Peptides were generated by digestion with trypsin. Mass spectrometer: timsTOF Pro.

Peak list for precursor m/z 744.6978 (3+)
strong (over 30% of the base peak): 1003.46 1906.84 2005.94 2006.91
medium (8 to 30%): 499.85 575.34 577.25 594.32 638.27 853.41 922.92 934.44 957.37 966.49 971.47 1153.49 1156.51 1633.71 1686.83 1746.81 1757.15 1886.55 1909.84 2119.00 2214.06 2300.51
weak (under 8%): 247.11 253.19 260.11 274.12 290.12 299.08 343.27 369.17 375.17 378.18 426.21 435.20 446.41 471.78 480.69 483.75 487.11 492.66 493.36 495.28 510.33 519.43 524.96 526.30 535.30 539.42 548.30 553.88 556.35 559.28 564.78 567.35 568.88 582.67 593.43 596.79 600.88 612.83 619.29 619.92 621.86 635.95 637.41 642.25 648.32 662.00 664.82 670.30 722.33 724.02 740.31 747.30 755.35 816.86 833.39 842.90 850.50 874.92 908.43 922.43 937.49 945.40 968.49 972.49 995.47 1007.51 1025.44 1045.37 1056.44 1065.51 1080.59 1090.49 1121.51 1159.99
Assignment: LIVC[+57.0215]ITEHIPVM[+15.9949]DM[+15.9949]LQC[+57.0215]K
Est. probability: 99%
Mods: carbamidomethylation on C4, oxidation on M12, oxidation on M14 and carbamidomethylation on C17
Formula: C95H162N24O29S4
Theoretical neutral mass: 2231.0822 Da
Mass error: -4.8 ppm
Bond coverage: 11 of 17
Observed mass: 2231.072 Da
Order not fixed by the main ion series: T6-H8, M12-M14, Q16-K18
Peaks accounted for: 290.12 -> y2-NH3, 435.20 -> y3, 483.75 -> b8++, 577.25 -> y9++, 842.90 -> b14++, 945.40 -> y15-NH3++, 957.37 -> y7, 966.49 -> b8, 1003.46 -> y16++, 1056.44 -> y8, 1153.49 -> y9, 1633.71 -> y13, 1746.81 -> y14, 1906.84 -> y15, 2005.94 -> y16, 2119.00 -> y17